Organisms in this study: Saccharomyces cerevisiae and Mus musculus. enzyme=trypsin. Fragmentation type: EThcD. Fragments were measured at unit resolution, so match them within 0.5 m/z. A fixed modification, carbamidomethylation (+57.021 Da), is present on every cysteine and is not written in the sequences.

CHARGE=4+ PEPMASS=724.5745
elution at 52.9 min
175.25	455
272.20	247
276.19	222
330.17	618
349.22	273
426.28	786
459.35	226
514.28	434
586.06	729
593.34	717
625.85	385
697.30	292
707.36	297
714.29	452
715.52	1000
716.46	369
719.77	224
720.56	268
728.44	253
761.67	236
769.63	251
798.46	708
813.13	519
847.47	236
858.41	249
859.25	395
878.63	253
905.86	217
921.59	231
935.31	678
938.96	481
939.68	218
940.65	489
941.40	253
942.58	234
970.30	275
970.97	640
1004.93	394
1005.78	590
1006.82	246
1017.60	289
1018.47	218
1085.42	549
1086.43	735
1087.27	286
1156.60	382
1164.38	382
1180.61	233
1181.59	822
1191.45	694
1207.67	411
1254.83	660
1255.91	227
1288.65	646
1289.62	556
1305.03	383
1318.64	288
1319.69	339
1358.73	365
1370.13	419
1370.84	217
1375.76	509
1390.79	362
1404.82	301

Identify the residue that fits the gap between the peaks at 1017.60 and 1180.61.
They sit 163.01 apart, and that matches tyrosine (Y) (residue mass 163.06).

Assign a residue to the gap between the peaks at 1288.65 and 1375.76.
Gap 87.11: serine (S), residue mass 87.03.

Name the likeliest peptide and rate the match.
RDHCQWGSPFSVIEYECKPNETR
Confidence in the match: 0.99
Could also be: n/a

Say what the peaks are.
y_1 (175.25), y_2 (276.19), y_12^2 (769.63), y_13^2 (813.13), y_15^2 (935.31), y_19^2 (1164.38), z_6 (728.44), z_8 (1017.60), z_9 (1180.61), z_12^2 (761.67), z_14^2 (878.63), z_21^2 (1305.03), b_2 (272.20), b_5 (697.30), b_11 (1358.73), c_3 (426.28), c_5 (714.29), c_10 (1288.65), c_11 (1375.76), c_14^2 (859.25), c_16^2 (1004.93), c_17^2 (1085.42), c_20^2 (1254.83), c_15^2 or b_7 (940.65)

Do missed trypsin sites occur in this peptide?
After R1; 1 in total.

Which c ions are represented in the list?
c3, c5, c10, c11, c14, c16, c17 and c20.

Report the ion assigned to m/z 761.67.
The ion z_12^2 gives the peak at m/z 761.67; it corresponds to the last 12 residues (VIEYECKPNETR), charge 2+.

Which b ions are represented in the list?
b2, b5 and b11.